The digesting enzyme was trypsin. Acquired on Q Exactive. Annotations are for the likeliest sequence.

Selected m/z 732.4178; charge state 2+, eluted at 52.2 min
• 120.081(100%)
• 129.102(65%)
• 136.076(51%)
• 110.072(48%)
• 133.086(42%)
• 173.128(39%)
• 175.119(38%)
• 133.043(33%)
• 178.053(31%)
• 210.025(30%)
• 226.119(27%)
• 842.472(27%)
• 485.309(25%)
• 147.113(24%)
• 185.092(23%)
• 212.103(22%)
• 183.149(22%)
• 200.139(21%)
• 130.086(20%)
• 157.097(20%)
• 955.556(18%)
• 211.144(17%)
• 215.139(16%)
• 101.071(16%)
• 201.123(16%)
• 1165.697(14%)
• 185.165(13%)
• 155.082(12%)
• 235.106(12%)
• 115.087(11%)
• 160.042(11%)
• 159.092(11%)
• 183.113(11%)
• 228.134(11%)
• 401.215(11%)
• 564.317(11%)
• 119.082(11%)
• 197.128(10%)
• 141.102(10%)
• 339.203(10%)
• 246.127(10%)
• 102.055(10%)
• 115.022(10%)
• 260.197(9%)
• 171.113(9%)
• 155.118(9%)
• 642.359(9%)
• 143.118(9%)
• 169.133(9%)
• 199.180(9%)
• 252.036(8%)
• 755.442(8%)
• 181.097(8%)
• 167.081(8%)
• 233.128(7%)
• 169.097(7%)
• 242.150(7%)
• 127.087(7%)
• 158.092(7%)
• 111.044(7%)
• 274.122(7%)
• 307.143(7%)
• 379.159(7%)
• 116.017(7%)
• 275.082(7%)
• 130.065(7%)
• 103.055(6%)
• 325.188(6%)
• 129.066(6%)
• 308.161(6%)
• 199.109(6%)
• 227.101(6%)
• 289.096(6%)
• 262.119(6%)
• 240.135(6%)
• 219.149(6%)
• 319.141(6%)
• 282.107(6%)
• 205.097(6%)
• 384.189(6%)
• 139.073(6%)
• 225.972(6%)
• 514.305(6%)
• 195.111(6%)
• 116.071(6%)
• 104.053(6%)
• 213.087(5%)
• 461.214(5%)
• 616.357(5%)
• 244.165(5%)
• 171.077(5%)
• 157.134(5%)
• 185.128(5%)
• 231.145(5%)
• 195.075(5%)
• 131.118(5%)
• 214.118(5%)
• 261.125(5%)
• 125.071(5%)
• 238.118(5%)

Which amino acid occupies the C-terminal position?
Arginine, written R.

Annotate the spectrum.
101.071 immonium Q | 102.055 immonium E | 157.097 a2 | 158.092 y1-NH3 | 167.081 b2-H2O | 175.119 y1 | 185.092 b2 | 282.107 b3-NH3 | 379.159 b4-NH3 | 384.189 y3-NH3 | 401.215 y3 | 514.305 y4 | 642.359 y5 | 755.442 y6 | 842.472 y7 | 955.556 y8 | 1165.697 y10

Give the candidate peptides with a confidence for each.
1. SPNPLLSIQLPER (confidence 99%)

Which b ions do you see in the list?
b2.